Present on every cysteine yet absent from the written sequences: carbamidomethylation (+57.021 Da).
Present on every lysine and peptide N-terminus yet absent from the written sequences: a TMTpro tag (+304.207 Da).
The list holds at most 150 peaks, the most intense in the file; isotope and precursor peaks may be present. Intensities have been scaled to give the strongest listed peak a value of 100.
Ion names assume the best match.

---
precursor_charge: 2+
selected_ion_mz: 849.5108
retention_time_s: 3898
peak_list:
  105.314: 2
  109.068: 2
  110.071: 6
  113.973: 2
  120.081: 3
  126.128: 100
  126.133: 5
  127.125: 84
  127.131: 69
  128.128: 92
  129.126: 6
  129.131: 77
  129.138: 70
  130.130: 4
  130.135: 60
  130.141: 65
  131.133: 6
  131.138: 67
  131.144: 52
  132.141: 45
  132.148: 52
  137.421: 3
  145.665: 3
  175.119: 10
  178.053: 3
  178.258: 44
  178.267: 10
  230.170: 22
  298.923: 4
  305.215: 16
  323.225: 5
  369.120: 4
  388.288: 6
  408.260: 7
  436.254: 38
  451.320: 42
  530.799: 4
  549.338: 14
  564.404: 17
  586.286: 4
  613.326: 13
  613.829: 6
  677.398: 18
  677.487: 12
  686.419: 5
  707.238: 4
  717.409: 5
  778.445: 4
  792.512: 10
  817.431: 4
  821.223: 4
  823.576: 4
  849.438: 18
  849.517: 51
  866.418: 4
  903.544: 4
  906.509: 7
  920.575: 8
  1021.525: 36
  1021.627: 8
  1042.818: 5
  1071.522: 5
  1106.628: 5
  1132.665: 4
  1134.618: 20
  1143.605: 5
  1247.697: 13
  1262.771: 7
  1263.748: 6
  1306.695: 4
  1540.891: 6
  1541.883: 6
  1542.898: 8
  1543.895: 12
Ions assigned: 451.32 -> y1 +K | 564.40 -> y2 +I | 677.49 -> y3 +I | 792.51 -> y4 +D | 920.58 -> y5 +Q | 1021.63 -> y6 +T | 1262.77 -> y8 +LQ | 436.25 -> b1 +M | 549.34 -> b2 +L | 677.40 -> b3 +Q | 778.45 -> b4 +T | 906.51 -> b5 +Q | 1021.53 -> b6 +D | 1134.62 -> b7 +I | 1247.70 -> b8 +I | 903.54 -> y5-NH3 | 408.26 -> a1 | 305.22 -> tag ion | 126.13 -> reporter | 126.13 -> reporter | 127.13 -> reporter | 127.13 -> reporter | 128.13 -> reporter | 129.13 -> reporter | 129.13 -> reporter | 129.14 -> reporter | 130.13 -> reporter | 130.14 -> reporter | 130.14 -> reporter | 131.13 -> reporter | 131.14 -> reporter | 131.14 -> reporter | 132.14 -> reporter | 132.15 -> reporter
Ranking:
- MLQTQDIIK - 99%
Share of listed intensity explained: 78%
Backbone bonds with an ion: 8 of 8
Residues the ladder does not order: none

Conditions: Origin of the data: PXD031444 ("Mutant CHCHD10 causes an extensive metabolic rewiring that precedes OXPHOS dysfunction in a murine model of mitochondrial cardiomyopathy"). Sampled organism(s): Mus musculus. The sample: material: heart. Proteolytic enzyme: trypsin. For these measurements the instrument was Orbitrap Fusion Lumos and fragmentation was done by HCD.